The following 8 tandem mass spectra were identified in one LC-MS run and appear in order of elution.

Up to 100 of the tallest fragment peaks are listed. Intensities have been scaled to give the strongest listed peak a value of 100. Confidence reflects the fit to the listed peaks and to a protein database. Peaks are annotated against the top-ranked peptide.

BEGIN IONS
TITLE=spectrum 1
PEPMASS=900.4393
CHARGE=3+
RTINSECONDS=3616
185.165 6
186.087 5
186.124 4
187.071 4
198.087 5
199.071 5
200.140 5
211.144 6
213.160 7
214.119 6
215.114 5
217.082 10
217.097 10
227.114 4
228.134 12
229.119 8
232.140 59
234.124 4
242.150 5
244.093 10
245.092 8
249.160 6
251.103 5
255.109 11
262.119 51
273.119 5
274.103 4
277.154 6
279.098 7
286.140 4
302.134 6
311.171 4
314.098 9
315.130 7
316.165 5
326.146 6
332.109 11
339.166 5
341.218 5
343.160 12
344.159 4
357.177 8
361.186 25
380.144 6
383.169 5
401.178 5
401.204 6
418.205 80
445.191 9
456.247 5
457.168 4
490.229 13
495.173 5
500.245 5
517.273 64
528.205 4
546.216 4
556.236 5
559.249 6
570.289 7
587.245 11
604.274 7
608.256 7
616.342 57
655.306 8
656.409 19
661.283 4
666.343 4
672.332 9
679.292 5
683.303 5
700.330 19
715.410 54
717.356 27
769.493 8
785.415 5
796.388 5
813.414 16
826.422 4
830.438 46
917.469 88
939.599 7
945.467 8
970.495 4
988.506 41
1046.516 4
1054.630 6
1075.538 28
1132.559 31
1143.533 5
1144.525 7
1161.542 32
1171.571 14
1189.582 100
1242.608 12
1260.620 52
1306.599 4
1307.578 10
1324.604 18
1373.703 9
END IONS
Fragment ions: y2 (232.14), y4 (418.21), y5 (517.27), y6 (616.34), y7 (715.41), y9 (917.47), y10 (988.51), y11 (1075.54), y12 (1132.56), y13 (1189.58), y14 (1260.62), y15 (1373.70), b2 (262.12), b3 (361.19), b4 (490.23), b5 (604.27), b6 (717.36), b7 (830.44), b8 (945.47), b9 (1046.52), b10 (1161.54), b11 (1324.60), y2-NH3 (215.11), y4-NH3 (401.18), y5-NH3 (500.25), y10-H2O (970.50), y13-H2O (1171.57), y14-H2O (1242.61), b2-NH3 (245.09), b3-NH3 (344.16), b5-NH3 (587.25), b6-NH3 (700.33), b7-NH3 (813.41), b10-H2O (1143.53), b10-NH3 (1144.53), b11-H2O (1306.60), b11-NH3 (1307.58), a2 (234.12), int AGG (186.09), int NV-CO (186.12), int GE (187.07), int DT-H2O (199.07), int NL-CO (200.14), int NV (214.12), int DT (217.08), int NL (228.13), int VE (229.12), int LAG (242.15), int EN (244.09), int YL-CO (249.16), int DY-CO (251.10), int AGGS (273.12), int ASD (274.10), int YL (277.15), int DY (279.10), int VGE (286.14), int SDV (302.13), int DTD-H2O (314.10), int DTD (332.11), int ENL-H2O (339.17), int NLL (341.22), int NVE (343.16), int ENL (357.18), int TDY (380.14), int SDVV (401.20), int LDTD (445.19), int VENL (456.25), int DTDY (495.17)
Suggested sequence: FNVENLLDTDYLAGGSASDVVVGEGR isolated at M+2
Match probability: 99%
Close rivals: none found
Cleavages seen: 21 of 25
Protein match: TonB dependent receptor (VSAL_II0110, B6EQ93)
Residues the ladder does not order: F1-N2, S18-D19, G23-E24, G25-R26

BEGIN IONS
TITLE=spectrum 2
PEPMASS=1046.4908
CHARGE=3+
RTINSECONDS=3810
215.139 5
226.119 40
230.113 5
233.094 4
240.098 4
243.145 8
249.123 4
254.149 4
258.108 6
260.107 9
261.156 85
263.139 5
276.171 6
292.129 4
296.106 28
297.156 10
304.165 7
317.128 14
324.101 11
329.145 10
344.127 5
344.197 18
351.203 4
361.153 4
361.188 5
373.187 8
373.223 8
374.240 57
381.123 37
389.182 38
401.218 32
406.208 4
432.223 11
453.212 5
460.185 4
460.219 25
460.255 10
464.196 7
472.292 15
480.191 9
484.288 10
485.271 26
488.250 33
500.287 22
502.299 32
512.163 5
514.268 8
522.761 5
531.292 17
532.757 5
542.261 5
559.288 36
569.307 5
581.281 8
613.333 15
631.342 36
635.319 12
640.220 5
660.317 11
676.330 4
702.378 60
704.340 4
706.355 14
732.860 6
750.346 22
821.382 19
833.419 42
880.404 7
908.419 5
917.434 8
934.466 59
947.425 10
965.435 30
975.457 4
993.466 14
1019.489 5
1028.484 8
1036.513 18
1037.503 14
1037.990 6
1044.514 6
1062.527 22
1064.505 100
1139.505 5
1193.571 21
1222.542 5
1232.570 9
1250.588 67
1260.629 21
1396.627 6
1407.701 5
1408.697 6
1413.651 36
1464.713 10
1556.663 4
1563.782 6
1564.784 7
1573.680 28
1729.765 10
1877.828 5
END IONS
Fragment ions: y3 (261.16), y4 (374.24), y5 (502.30), y6 (631.34), y7 (702.38), y8 (833.42), y9 (934.47), y10 (1062.53), y11 (1193.57), y12 (1250.59), y13 (1413.65), y14 (1573.68), y16 (1729.77), b3 (297.16), b4 (460.22), b5 (559.29), b6 (706.36), b7 (821.38), b8 (908.42), b9 (965.44), b10 (1064.51), b12 (1260.63), b13 (1407.70), b14 (1464.71), b15 (1563.78), y3-H2O (243.15), y5-NH3 (485.27), y6-H2O (613.33), y9-NH3 (917.43), y10-H2O (1044.51), y10-H2O++ (522.76), y12-H2O (1232.57), y13-NH3 (1396.63), y14-NH3 (1556.66), b5-NH3 (542.26), b9-H2O (947.43), a4 (432.22), a5 (531.29), a10 (1036.51), int PQ (226.12), int QT (230.11), int TM (233.09), int EQ-H2O (240.10), int GVP (254.15), int EQ (258.11), int VC(+57.02) (260.11), int YV (263.14), int QY (292.13), int C(+57.02)Y-CO (296.11), int VFG (304.17), int GVC(+57.02) (317.13), int C(+57.02)Y (324.10), int AEQ (329.15), int PVF (344.20), int MQT (361.15), int C(+57.02)YG (381.12), int PQY (389.18), int PVFG (401.22), int MAEQ (460.19), int FGVC(+57.02) (464.20), int GVC(+57.02)Y (480.19), int PQYV (488.25), int PVFGV (500.29), int C(+57.02)YGM (512.16), int PQYVF (635.32), int PVFGVC(+57.02) (660.32), int PQYVFD (750.35), b13 13C (1408.70), b15 13C (1564.78)
Suggested sequence: APQYVFDSGVPVFGVC(+57.02)YGMQTMAEQLGGK isolated at M+1
Match probability: 99%
Close rivals: none found
Cleavages seen: 23 of 28
Protein match: GMP synthase [glutamine-hydrolyzing] (guaA, B6EGZ6)
Residues the ladder does not order: A1-Q3, P11-V12, G27-K29

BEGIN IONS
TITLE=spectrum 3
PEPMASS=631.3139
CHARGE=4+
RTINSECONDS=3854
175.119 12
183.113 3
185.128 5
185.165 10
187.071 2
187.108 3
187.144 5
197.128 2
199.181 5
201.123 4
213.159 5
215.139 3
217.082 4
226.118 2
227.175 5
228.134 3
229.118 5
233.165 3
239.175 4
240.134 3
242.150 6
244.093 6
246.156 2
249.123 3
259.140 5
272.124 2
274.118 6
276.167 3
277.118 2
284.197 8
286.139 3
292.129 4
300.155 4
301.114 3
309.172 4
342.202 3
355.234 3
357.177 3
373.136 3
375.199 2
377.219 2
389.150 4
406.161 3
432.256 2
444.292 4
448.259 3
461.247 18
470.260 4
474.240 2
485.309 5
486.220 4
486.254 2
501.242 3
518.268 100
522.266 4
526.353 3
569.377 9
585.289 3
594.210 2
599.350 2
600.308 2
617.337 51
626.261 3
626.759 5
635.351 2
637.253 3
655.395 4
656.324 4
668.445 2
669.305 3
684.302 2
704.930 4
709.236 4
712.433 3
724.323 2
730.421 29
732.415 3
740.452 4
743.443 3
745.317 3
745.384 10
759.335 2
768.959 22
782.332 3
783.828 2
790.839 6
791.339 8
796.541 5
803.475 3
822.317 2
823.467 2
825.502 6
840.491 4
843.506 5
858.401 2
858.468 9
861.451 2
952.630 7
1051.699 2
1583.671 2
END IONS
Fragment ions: y1 (175.12), y2 (276.17), y4 (461.25), y5 (518.27), y6 (617.34), y6++ (309.17), y7 (730.42), y8 (843.51), b3 (284.20), b4 (355.23), b5 (470.26), b7 (709.24), b8 (822.32), y2-NH3 (259.14), y5-NH3 (501.24), y6-NH3 (600.31), y8-H2O (825.50), int LS-H2O (183.11), int AL (185.13), int VI-CO (185.17), int AD (187.07), int SV (187.11), int IT-CO (187.14), int IT-H2O (197.13), int IL-CO (199.18), int LS (201.12), int VI (213.16), int IT (215.14), int TD (217.08), int IL (227.18), int NE (244.09), int LAD (300.16), int NEI (357.18)
Suggested sequence: VALADADLSVNEITDVILVGGQTR, carrying an iron(III) ion in place of three protons (+52.911 Da) at an undetermined site
Match probability: 90%
Close rivals: none found
Protein match: Chaperone protein DnaK (dnaK, B6EKA1)

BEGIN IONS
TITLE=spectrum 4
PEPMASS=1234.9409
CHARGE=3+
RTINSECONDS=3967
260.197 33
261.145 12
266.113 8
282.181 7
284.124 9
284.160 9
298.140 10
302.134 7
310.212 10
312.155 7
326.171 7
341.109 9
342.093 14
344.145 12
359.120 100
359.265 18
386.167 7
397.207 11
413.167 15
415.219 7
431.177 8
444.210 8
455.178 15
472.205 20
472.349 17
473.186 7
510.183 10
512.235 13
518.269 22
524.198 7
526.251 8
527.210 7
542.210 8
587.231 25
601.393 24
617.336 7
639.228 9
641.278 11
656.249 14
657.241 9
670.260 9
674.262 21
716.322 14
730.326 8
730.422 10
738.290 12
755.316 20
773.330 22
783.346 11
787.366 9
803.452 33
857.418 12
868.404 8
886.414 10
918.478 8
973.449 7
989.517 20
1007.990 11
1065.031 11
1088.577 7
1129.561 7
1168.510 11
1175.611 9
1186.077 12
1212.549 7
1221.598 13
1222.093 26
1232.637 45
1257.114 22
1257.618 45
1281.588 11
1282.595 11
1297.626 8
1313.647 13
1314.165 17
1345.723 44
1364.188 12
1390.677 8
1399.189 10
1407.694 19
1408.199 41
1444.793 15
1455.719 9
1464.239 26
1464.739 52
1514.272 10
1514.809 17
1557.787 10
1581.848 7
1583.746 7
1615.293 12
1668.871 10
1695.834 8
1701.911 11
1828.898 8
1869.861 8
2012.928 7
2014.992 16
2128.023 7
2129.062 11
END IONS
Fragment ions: y2 (260.20), y3 (359.27), y4 (472.35), y5 (601.39), y7 (803.45), y8 (918.48), y9 (989.52), y10 (1088.58), y11 (1175.61), y12 (1232.64), y13 (1345.72), y14 (1444.79), y15 (1581.85), y16 (1668.87), y17 (1828.90), y19 (2014.99), y19++ (1007.99), y22++ (1186.08), y23++ (1221.60), y24++ (1257.11), y25++ (1313.65), y26++ (1364.19), y27++ (1407.69), y28++ (1464.24), b3 (359.12), b4 (472.21), b5 (587.23), b6 (674.26), b7 (773.33), b8 (886.41), b9 (973.45), y27-NH3++ (1399.19), y28-NH3++ (1455.72), b3-H2O (341.11), b3-NH3 (342.09), b4-NH3 (455.18), b6-H2O (656.25), b6-NH3 (657.24), b7-H2O (755.32), b8-H2O (868.40), a4 (444.21), int DSV-H2O (284.12), int DSV (302.13), int DLD (344.15), int AANE (386.17), int LDSV (415.22), int DLDS (431.18), int EDLD (473.19), y23++ 13C (1222.09), y24++ 13C (1257.62), y27++ 13C (1408.20), y28++ 13C (1464.74)
Suggested sequence: NEDLDSVLSTLAANELGEC(+57.02)SHVIGSVADSDELVIK isolated at M+3
Match probability: 98%
Close rivals: none found
Cleavages seen: 27 of 34
Protein match: Phosphoribosylformylglycinamidine synthase (purL, B6EH08)
Residues the ladder does not order: N1-D3, N14-L16, G17-E18, S29-D30, I34-K35

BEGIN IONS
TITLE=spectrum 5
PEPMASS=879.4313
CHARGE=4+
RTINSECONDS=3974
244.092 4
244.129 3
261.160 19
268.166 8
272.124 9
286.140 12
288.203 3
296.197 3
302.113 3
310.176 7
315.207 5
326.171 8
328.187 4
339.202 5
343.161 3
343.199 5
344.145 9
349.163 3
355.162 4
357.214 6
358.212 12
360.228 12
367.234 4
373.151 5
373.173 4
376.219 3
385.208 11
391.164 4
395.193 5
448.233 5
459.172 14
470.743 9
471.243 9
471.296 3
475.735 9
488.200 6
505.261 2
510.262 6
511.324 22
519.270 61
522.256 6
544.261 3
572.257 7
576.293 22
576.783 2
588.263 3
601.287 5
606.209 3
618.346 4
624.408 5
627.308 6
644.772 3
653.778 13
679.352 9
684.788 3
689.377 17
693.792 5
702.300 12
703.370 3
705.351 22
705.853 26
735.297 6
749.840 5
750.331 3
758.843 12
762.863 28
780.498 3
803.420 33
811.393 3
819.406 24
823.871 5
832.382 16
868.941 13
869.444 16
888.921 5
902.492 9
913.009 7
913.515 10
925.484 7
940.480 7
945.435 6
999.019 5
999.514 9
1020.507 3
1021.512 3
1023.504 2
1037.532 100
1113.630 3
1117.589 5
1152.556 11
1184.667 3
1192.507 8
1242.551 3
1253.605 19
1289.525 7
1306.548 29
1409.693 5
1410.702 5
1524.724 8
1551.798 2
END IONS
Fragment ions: y2 (288.20), y3 (448.23), y4 (519.27), y5 (576.29), y6 (689.38), y7 (803.42), y8 (940.48), y8++ (470.74), y9 (1037.53), y10 (1152.56), y10++ (576.78), y11 (1253.61), y11++ (627.31), y13 (1409.69), y13++ (705.35), y14 (1524.72), y14++ (762.86), y15++ (819.41), y16++ (868.94), y17++ (925.48), y18++ (999.02), b3 (344.15), b4 (459.17), b5 (572.26), b10 (1192.51), b11 (1306.55), b11++ (653.78), b12++ (702.30), b13++ (758.84), b14++ (832.38), b15++ (888.92), y9-NH3 (1020.51), b11-CH4SO (1242.55), b11-NH3 (1289.53), b11-H2O++ (644.77), b12-NH3++ (693.79), b13-H2O++ (749.84), b13-NH3++ (750.33), b14-NH3++ (823.87), a5 (544.26), int EN (244.09), int DK (244.13), int LF (261.16), int DGV (272.12), int LDG (286.14), int VLD (328.19), int PHN (349.16), int PLF (358.21), int FLV (360.23), int DGVT (373.17), int VLDG (385.21), int M(+15.99)DK (391.16), int PLFL (471.30), y8++ 13C (471.24), y13++ 13C (705.85), y16++ 13C (869.44), y18++ 13C (999.51), y9-NH3 13C (1021.51), y13 13C (1410.70)
Suggested sequence: DLDDIM(+15.99)DKTENPLFLVLDGVTDPHNLGAC(+57.02)LR isolated at M+2
Match probability: 99%
Close rivals: none found
Cleavages seen: 22 of 30
Protein match: 23S rRNA (guanosine-2'-O-)-methyltransferase RlmB (rlmB, B6EMP7)
Residues the ladder does not order: D1-D3, M6-E10, G19-V20, L30-R31

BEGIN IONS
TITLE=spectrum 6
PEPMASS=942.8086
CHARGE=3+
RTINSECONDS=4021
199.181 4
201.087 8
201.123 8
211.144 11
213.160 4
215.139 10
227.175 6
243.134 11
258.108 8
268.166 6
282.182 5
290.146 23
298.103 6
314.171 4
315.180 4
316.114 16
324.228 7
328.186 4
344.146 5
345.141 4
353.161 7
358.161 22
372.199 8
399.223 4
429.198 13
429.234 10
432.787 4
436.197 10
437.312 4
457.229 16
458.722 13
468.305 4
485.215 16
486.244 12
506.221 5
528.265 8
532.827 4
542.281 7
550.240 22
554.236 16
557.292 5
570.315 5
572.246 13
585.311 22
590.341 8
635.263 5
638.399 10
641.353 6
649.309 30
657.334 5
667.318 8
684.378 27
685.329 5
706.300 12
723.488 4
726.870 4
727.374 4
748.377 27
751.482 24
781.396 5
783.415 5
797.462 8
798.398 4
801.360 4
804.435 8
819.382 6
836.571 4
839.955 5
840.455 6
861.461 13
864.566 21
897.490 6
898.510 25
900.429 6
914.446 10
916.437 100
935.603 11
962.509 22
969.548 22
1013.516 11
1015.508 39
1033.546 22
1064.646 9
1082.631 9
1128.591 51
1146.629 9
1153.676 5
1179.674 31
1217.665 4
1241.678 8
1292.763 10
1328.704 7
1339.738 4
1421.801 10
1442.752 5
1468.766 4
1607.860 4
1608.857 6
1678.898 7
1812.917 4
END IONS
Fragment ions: y2 (290.15), y4 (506.22), y5 (635.26), y6 (706.30), y7 (819.38), y8 (916.44), y8++ (458.72), y9 (1015.51), y10 (1128.59), y11 (1241.68), y12 (1328.70), y13 (1442.75), y16 (1812.92), b2 (243.13), b3 (358.16), b4 (457.23), b5 (570.32), b6 (641.35), b9 (914.45), b10 (1013.52), y6-NH3++ (345.14), a2 (215.14), a4 (429.23), int AVP (268.17), int PLA (282.18), int LAE (314.17), int DVL (328.19), int EDV (344.15), int DVLA (399.22), int PSWN (485.22), int PSWNS (572.25), int PSWNSI (685.33)
Suggested sequence: IEDVLASDAVPSWNSIIVPLAETDDR isolated at M+1
Match probability: 95%
Close rivals: none found
Cleavages seen: 18 of 25
Protein match: oligopeptidase A (prlC, B6EP81)
Residues the ladder does not order: I1-E2, S7-A9, P11-W13, T23-D24, D25-R26

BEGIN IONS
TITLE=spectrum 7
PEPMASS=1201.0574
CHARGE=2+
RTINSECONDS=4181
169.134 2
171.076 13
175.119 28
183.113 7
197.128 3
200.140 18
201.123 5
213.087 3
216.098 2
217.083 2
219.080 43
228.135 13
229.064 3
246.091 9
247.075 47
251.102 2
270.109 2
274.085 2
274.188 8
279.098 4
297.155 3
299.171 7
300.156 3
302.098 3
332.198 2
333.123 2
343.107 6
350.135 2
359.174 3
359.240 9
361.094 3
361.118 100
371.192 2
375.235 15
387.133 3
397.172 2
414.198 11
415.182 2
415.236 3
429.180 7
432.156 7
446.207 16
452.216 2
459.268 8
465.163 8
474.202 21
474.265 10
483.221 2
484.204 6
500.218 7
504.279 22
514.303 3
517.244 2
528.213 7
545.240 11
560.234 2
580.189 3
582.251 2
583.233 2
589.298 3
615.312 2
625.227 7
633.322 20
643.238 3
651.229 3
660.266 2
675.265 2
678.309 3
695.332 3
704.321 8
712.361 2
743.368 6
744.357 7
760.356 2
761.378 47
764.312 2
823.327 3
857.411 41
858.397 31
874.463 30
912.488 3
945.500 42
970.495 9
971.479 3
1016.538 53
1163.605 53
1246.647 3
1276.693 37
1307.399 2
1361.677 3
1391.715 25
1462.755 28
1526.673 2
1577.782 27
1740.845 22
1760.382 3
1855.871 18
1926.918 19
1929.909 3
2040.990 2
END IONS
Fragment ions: y1 (175.12), y2 (274.19), y3 (375.24), y4 (504.28), y5 (633.32), y6 (761.38), y7 (874.46), y8 (945.50), y9 (1016.54), y10 (1163.61), y11 (1276.69), y12 (1391.72), y13 (1462.76), y14 (1577.78), y15 (1740.85), y16 (1855.87), y17 (1926.92), b2 (247.08), b3 (361.12), b4 (474.20), b5 (545.24), b6 (660.27), b7 (823.33), y5-H2O (615.31), y6-H2O (743.37), y6-NH3 (744.36), b2-H2O (229.06), b3-H2O (343.11), b5-NH3 (528.21), b6-NH3 (643.24), a2 (219.08), a3 (333.12), a4 (446.21), a5 (517.24), int TV-H2O (183.11), int NI-CO (200.14), int TV (201.12), int NI (228.14), int MN (246.09), int DY-CO (251.10), int DY (279.10), int NIA (299.17), int IAD (300.16), int DAD (302.10), int LFA (332.20), int ADY (350.14), int MNI (359.17), int IQE (371.19), int NIAD (414.20), int DADL (415.18), int ADYD (465.16)
Suggested sequence: DMNIADYDADLFAAIQEETVR isolated at M+1
Match probability: 99%
Close rivals: none found
Cleavages seen: 19 of 20
Protein match: Serine hydroxymethyltransferase (glyA, B6EHX0)
Residues the ladder does not order: D1-M2

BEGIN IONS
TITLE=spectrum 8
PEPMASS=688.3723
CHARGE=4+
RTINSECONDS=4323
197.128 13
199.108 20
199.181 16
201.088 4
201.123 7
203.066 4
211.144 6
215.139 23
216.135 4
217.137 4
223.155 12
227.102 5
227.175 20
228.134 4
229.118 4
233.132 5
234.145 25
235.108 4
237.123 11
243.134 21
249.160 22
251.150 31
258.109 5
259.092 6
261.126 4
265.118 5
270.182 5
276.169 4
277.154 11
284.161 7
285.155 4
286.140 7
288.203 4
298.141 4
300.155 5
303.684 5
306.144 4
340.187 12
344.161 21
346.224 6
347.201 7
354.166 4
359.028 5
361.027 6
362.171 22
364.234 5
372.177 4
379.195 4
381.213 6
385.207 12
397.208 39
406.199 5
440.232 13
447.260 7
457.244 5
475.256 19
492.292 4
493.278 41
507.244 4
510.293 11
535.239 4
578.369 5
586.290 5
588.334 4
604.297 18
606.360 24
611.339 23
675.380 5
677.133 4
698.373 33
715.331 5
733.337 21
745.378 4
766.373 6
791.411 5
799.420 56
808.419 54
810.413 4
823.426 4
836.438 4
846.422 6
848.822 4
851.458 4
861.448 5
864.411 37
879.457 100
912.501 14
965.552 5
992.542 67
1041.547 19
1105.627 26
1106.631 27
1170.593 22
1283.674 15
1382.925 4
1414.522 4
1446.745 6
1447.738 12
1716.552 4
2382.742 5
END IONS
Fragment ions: y2 (234.15), y3 (397.21), y3++ (199.11), y4 (510.29), y5 (611.34), y6 (698.37), y7 (799.42), y8 (912.50), y9 (1041.55), y10 (1170.59), y11 (1283.67), y12 (1446.75), b2 (251.15), b3 (364.23), b4 (493.28), b5 (606.36), b5++ (303.68), b6++ (347.20), b7 (808.42), b8 (879.46), b8++ (440.23), b9 (992.54), b10 (1105.63), y2-H2O (216.14), y3-H2O (379.20), b3-H2O (346.22), b6-H2O (675.38), b8-H2O (861.45), a2 (223.16), a5 (578.37), a8 (851.46), int IT-H2O (197.13), int LL-CO (199.18), int IS (201.12), int SD (203.07), int LP (211.14), int IT (215.14), int LL (227.18), int TY-CO (237.12), int LE (243.13), int YL-CO (249.16), int EE (259.09), int TY (265.12), int YL (277.15), int DAL (300.16), int PTY-H2O (344.16), int LEE-H2O (354.17), int PTY (362.17), int LEE (372.18), int YLE (406.20), int LPTY (475.26), int TYLE (507.24), int YLEE (535.24), int PTYLE (604.30), int PTYLEE (733.34), b10 13C (1106.63), y12 13C (1447.74)
Suggested sequence: HLLEISDALLPTYLEEITSTLYSK isolated at M+1
Match probability: 99%
Close rivals: none found
Cleavages seen: 20 of 23
Protein match: Bisucaberin biosynthesis protein C (bibC, B6EP94)
Residues the ladder does not order: H1-L2, P11-T12, S23-K24

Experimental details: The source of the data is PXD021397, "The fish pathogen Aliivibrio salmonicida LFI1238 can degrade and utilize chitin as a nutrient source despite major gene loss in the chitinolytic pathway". This sample is of Aliivibrio salmonicida LFI1238 origin. The study tests whether the fish pathogen Aliivibrio salmonicida LFI1238 can degrade and use chitin despite gene decay in its chitinolytic pathway. Proteomics was done on cultures grown on beta-chitin as the sole carbon source, split into supernatant, cell pellet and substrate-bound fractions, to detect the chitinase and lytic polysaccharide monooxygenases. Sample details: strain: LFI1238; medium: minimal medium with 1% beta-chitin as sole carbon source; time: mid-exponential phase. enzyme=trypsin. Setup: Q Exactive, HCD.